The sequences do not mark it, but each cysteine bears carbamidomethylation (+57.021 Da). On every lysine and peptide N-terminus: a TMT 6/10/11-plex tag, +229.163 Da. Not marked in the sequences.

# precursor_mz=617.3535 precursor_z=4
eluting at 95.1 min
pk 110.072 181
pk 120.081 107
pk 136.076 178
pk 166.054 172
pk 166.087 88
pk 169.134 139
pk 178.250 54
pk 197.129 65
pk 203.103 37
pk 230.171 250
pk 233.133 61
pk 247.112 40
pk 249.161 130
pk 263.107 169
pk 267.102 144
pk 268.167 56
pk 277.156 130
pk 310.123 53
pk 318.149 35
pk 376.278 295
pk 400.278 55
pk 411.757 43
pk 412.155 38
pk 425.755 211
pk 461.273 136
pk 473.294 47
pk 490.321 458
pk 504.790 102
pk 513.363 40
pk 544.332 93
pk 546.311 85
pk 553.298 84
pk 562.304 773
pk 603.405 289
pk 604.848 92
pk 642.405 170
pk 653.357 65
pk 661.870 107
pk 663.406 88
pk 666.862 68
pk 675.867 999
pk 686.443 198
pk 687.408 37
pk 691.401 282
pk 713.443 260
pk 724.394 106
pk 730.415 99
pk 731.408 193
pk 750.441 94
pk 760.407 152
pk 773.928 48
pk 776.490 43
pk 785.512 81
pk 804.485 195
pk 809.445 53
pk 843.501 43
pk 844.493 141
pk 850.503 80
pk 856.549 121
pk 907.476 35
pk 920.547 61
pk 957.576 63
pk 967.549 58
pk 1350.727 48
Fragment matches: 376.278 (y1 +K), 490.321 (y2 +N), 603.405 (y3 +I), 750.441 (y4 +M[+15.9949]), 920.547 (y6 +AV), 400.278 (b2 +LG), 513.363 (b3 +L), 642.405 (b4 +E), 713.443 (b5 +A), 850.503 (b6 +H), 425.755 (b6++), 461.273 (b7++ +A), 504.790 (b8++ +S), 562.304 (b9++ +D), 1350.727 (b11 +LN), 675.867 (b11++), 724.394 (b12++ +P), 773.928 (b13++ +V), 809.445 (b14++ +A), 473.294 (y2-NH3), 686.443 (y4-CH4SO), 785.512 (y5-CH4SO), 856.549 (y6-CH4SO), 553.298 (b9-H2O++), 666.862 (b11-H2O++), 169.134 (int. PV-CO), 197.129 (int. PV), 247.112 (int. VM[+15.9949]), 268.167 (int. PVA), 318.149 (int. AVM[+15.9949]), 110.072 (immonium H), 230.171 (cleaved tag)
Peptide matches:
1) LGLEAHASDLNPVAVM[+15.9949]INK (firm)
Chemical formula: C103[13C]8H186N26[15N]2O32S | Calculated mass: 2465.3718 Da | Precursor error: +5.3 ppm | Matched intensity: 63% | Bonds covered: 16 of 18 | Protein: DUF1156 domain-containing protein (Dhaf_0638, B8FV57) | Organism: Desulfitobacterium hafniense | Precursor neutral mass: 2465.385 Da | Residues the ladder does not order: L1-G2, L10-N11

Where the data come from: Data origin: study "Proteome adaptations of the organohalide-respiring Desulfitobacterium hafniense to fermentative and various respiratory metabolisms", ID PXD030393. The sample analysed here came from Desulfitobacterium hafniense DCB-2. Experimental condition: strain: DCB-2; material: cells; extract: OFF-Gel peptide fraction; fraction: 05. The digesting enzyme was trypsin. MS/MS on Orbitrap Fusion Lumos, fragmentation by HCD.